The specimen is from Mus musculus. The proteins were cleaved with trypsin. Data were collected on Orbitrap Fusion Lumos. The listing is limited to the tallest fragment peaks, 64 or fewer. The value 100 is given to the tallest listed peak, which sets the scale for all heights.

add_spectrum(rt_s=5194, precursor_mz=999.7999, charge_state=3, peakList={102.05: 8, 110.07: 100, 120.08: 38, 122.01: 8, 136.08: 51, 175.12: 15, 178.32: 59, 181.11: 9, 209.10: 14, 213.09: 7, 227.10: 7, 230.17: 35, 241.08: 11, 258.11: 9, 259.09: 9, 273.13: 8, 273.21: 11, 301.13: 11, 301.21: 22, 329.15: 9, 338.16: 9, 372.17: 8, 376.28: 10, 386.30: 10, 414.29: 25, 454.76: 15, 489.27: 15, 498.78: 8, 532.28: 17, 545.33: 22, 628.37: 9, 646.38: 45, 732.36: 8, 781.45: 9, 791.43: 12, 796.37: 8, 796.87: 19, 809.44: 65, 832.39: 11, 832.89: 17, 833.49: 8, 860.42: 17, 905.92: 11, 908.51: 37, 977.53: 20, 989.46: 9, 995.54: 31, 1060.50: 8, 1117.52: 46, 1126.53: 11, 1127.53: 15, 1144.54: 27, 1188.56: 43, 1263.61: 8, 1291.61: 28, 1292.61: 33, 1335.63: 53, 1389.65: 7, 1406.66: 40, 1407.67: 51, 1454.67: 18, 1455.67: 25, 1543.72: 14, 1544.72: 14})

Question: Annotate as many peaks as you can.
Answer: 175.12 = y1 | 532.28 = y5 | 732.36 = y7 | 860.42 = y8 | 989.46 = y9 | 1060.50 = y10 | 1117.52 = y11 | 1188.56 = y12 | 1335.63 = y13 | 1406.66 = y14 | 1543.72 = y15 | 301.21 = b1 | 414.29 = b2 | 545.33 = b3 | 646.38 = b4 | 809.44 = b5 | 908.51 = b6 | 995.54 = b7 | 1144.54 = b8 | 1291.61 = b9 | 1454.67 = b10 | 796.37 = b11++ | 1389.65 = y14-NH3 | 628.37 = b4-H2O | 791.43 = b5-H2O | 977.53 = b7-H2O | 1126.53 = b8-H2O | 273.21 = a1 | 386.30 = a2 | 781.45 = a5 | 1263.61 = a9 | 181.11 = int(HA-CO) | 209.10 = int(HA) | 258.11 = int(EQ) | 273.13 = int(YH-CO) | 301.13 = int(YH) | 329.15 = int(AEQ) | 372.17 = int(YHA) | 102.05 = imm. E | 110.07 = imm. H | 120.08 = imm. F | 136.08 = imm. Y | 230.17 = intact tag | 1127.53 = b8-H2O M+1 | 1292.61 = b9 M+1 | 1407.67 = y14 M+1 | 1455.67 = b10 M+1 | 1544.72 = y15 M+1

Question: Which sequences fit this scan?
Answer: (tmt)-AIMTYVSC(mmts)FYHAFAGAEQAETAANR
Conf.: confident, 99%

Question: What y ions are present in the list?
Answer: y1, y5, y7, y8, y9, y10, y11, y12, y13, y14 and y15.

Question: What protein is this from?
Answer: Alpha-actinin-2 (Actn2, Q9JI91), residues 244 to 268 (not unique: other genes encoding it, 1).

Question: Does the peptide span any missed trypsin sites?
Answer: None.

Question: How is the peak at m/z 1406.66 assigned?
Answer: The identity of the m/z 1406.66 peak is y14: the last 14 residues (AFAGAEQAETAANR), charge 1+.